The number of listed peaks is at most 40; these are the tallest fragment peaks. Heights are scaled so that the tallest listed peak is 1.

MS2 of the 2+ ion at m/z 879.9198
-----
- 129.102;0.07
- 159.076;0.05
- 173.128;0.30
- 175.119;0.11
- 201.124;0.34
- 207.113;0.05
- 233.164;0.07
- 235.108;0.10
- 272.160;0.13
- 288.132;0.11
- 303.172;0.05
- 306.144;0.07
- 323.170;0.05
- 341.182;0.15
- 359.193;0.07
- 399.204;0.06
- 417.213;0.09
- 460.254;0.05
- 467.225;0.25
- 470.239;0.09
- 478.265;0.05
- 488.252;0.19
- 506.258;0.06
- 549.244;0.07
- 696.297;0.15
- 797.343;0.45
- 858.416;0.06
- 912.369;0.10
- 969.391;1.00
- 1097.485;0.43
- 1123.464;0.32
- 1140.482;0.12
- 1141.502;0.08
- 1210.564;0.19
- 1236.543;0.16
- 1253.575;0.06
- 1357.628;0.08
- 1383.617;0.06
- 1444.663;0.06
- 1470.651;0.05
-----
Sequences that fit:
#1 SLASFIK(carb)GDTGGDYER (85%)
#2 other (15%)
Mods: carbamylation on K7 | Formula: C75H115N21O28 | Monoisotopic mass: 1757.8220 Da | Precursor error: +1.7 ppm | Bond coverage: 11 of 15 | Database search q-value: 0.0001 | Taxon: Dreissena polymorpha | Order taken from the database: S1-L2, G11-D13, Y14-E15
Peaks accounted for:
internal AS 159.08
a2 173.13
y1 175.12
b2 201.12
internal SF-CO 207.11
internal SF 235.11
b3 272.16
internal ASF-H2O 288.13
internal ASF 306.14
b4-H2O 341.18
b4 359.19
y3 467.23
a5 478.27
b5-H2O 488.25
b5 506.26
y6 696.30
y7 797.34
y8 912.37
y9 969.39
y10-NH3 1123.46
y10 1140.48
y11-NH3 1236.54
y11 1253.58
y12-NH3 1383.62
y13-NH3 1470.65

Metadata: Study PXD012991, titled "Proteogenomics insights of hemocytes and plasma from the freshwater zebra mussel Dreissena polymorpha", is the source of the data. Organism of origin: Dreissena polymorpha. Digested with trypsin. For these measurements the instrument was Q Exactive.